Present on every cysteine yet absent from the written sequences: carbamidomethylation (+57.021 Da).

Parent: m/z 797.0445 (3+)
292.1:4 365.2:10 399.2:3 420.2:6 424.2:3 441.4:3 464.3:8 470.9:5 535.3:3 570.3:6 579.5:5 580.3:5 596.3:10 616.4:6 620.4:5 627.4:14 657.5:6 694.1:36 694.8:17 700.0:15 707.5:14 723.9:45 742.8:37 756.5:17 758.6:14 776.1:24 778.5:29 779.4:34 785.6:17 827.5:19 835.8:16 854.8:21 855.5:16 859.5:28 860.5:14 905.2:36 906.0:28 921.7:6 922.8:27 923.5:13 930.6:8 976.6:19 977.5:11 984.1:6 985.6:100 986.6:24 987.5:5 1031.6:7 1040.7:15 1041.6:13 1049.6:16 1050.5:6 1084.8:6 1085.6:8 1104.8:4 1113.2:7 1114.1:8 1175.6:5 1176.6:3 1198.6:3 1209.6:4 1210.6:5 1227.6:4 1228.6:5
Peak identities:
y(3) +QK[Label:2H(4)]R[Label:13C(6)]: 441.4
y(4) +W: 627.4
y(5) +E: 756.5
y(6) +A: 827.5
y(7) 2+ +L: 470.9
y(9) +EE: 1198.6
y(11) 2+ +SQ: 707.5
y(12) 2+ +H: 776.1
y(14) 2+ +SA: 854.8
y(15) 2+ +T: 905.2
y(16) 2+ +C: 985.6
y(17) 2+ +Q: 1049.6
y(17) 3+: 700.0
y(18) 3+ +A: 723.9
y(19) 3+ +G: 742.8
b(3) +YGA: 292.1
b(4) +Q: 420.2
b(11) 2+: 596.3
y(17)-H2O 2+: 1040.7
y(16)-H2O 2+ or b(9): 976.6
Top hit: YGAQCTSAHSQEELAEWQK[Label:2H(4)]R[Label:13C(6)]
Match confidence: 0.99
Runners-up: none close
Formula: C94[13C]6H147[2H]4N31O35S | Precursor error: -1.9 ppm | Intensity explained: 46% | Bond coverage: 14 of 19 | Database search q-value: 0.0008 | Taxon: Homo sapiens | Precursor neutral mass: 2388.112 Da | Stretches of unproven order: S7-A8, S10-Q11, Q18-R20

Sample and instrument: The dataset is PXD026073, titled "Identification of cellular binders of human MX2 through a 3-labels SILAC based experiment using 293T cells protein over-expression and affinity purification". Sample species: Homo sapiens. The digest was prepared with trypsin. The mass spectrometer used for acquisition was LTQ Orbitrap Velos. The fragment scans are low resolution (about ±0.5 m/z).